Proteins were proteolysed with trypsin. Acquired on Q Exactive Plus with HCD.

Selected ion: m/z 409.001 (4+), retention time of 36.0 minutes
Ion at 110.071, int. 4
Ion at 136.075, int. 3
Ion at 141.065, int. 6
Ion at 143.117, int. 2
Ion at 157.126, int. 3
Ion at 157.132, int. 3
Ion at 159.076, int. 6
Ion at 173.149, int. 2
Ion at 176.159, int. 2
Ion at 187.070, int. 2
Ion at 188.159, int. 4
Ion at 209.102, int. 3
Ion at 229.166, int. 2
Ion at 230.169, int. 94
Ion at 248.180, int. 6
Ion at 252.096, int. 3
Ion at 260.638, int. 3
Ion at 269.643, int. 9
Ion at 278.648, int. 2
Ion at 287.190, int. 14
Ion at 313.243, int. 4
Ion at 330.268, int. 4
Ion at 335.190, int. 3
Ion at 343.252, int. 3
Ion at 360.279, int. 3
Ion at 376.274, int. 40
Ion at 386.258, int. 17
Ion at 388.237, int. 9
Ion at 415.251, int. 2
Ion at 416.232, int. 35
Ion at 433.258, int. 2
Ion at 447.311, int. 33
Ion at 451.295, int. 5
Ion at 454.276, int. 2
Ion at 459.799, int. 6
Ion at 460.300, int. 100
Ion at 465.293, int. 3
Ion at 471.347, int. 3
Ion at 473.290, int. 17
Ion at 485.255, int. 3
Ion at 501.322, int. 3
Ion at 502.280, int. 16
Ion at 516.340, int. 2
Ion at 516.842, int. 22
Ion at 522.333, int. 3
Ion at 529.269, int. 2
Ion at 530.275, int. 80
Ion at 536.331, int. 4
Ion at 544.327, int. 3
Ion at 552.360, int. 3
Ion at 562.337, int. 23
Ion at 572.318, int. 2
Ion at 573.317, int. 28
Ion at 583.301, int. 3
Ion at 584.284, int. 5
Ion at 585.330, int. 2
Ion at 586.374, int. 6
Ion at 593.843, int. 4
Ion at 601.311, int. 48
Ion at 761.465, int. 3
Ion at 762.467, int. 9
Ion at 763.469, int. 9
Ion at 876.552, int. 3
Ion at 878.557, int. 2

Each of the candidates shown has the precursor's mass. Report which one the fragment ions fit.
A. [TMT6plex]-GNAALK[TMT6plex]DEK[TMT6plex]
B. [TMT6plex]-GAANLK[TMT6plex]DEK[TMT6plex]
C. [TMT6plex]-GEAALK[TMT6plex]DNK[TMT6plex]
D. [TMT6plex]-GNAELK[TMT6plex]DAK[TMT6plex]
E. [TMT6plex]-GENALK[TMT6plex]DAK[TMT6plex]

Option E: [TMT6plex]-GENALK[TMT6plex]DAK[TMT6plex]. b and y ions matched in the spectrum: 2 for A, 2 for B, 3 for C, 9 for D and 12 for E.

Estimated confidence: firm, 99%
Identified fragments:
460.300 y4++
230.169 tag ion
530.275 b3
601.311 b4
376.274 y1
416.232 b2
447.311 y2
573.317 a4
562.337 y3
516.842 y5++
473.290 int K[TMT6plex]D
502.280 a3
287.190 b1
388.237 a2
159.076 int DA-CO
586.374 int LK[TMT6plex]D
584.284 b4-NH3
451.295 y4-H2O++
593.843 b7++
536.331 b6++
544.327 y3-H2O
471.347 int LK[TMT6plex]
583.301 b4-H2O
552.360 y6++
187.070 int DA
585.330 b7-NH3++